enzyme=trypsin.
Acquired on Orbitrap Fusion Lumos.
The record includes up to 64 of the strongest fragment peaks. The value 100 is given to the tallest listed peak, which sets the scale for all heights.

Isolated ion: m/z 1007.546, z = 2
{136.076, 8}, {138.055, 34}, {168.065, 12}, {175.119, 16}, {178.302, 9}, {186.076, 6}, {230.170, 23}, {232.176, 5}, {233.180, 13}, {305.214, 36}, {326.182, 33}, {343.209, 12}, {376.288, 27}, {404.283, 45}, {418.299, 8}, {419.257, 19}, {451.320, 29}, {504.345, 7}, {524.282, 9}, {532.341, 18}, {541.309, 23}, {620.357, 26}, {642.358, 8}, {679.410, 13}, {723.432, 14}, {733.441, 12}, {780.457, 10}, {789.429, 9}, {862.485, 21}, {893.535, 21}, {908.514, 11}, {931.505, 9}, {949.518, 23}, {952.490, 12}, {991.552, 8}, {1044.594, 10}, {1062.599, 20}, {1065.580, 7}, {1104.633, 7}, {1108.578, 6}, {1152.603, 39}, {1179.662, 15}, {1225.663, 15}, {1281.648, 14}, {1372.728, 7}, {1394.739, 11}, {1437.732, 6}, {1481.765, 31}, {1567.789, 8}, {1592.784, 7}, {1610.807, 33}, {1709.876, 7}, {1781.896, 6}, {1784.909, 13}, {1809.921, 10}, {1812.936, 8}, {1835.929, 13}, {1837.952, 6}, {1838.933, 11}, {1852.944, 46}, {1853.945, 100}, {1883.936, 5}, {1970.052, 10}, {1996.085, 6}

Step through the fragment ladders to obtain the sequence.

The precursor ion (m/z 1007.546, charge 2+) has a neutral mass of 2013.077 Da.

y series (read from the C-terminus; start 19.018, water plus a proton):
y1 175.119: +156.101 = R
y3 343.209: +168.090 = perhaps A + P (order unknown)
y5 541.309: +198.100 = perhaps P + T (order unknown)
y6 642.358: +101.049 = T
y7 789.429: +147.071 = F
y8 952.490: +163.061 = Y
y9 1065.580: +113.090 = L/I
y10 1152.603: +87.023 = S
y11 1281.648: +129.045 = E
y12 1394.739: +113.091 = L/I
y13 1481.765: +87.026 = S
y14 1610.807: +129.042 = E
From the final y ion to the whole peptide (MH+): 403.28 = V with the terminal +304.21

From the N-terminus, the b series, with one proton (1.007) as its origin:
b1 404.283: +403.276 = V with the terminal +304.21
b3 620.357: +216.074 = perhaps C + L/I, or D + T, or E + S (order unknown)
b4 733.441: +113.084 = L/I
b5 862.485: +129.044 = E
b6 949.518: +87.033 = S
b7 1062.599: +113.081 = L/I
b8 1225.663: +163.064 = Y
b9 1372.728: +147.065 = F

The steps fix [+304.2071]-VESLESLYFT(198.100 Da)(168.090 Da)R, where a mass stands for residues that they leave open. L is written for L/I.

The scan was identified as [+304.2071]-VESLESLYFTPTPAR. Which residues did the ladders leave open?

- PT: calculated 198.100, observed 198.100
- PA: calculated 168.090, observed 168.090
Whole peptide: calculated 2013.074 Da, measured 2013.077.

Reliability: 99%
Fragment annotation:
- b1+, 404.283
- y10+, 1152.603
- cleaved tag, 305.214
- y3-NH3+, 326.182
- y14+, 1610.807
- y13+, 1481.765
- a1+, 376.288
- b3+, 620.357
- y5+, 541.309
- b6+, 949.518
- b5+, 862.485
- b7+, 1062.599
- y1+, 175.119
- b8+, 1225.663
- y11+, 1281.648
- y3+, 343.209
- y8+, 952.490
- b4+, 733.441
- y12+, 1394.739
- b7-H2O+, 1044.594
- b6-H2O+, 931.505
- y7+, 789.429
- y5-NH3+, 524.282
- y6+, 642.358
- Imm-Y, 136.076
- b9+, 1372.728
- y9+, 1065.580
- y14-H2O+, 1592.784